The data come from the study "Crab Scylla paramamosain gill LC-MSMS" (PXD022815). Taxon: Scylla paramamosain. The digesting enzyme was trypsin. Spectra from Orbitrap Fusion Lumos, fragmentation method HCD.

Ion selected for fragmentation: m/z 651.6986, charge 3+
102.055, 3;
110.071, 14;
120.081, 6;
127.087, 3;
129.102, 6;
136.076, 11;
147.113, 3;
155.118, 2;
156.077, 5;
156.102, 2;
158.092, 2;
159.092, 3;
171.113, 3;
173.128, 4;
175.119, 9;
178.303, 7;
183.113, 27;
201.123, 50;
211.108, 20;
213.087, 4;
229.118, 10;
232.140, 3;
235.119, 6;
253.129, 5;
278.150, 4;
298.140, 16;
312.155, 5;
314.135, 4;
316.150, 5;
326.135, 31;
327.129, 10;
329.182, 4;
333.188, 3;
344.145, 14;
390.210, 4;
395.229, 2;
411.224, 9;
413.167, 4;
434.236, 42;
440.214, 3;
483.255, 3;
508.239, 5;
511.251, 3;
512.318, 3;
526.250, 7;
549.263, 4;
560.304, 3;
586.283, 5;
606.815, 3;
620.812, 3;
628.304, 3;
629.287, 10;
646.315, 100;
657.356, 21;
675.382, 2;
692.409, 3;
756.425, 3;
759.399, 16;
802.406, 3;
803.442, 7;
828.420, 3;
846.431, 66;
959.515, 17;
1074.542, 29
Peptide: KVGINYQPPTVVPGGDLAK (0.70) / something unlisted (0.30)
Observed mass: 1952.074 Da
Peak identities:
147.113,y_1
560.304,y_6
657.356,y_7
329.182,y_7^2
756.425,y_8
512.318,b_5
675.382,b_6
803.442,b_7
129.102,y_1-18
201.123,y_2-17
136.076,immonium Y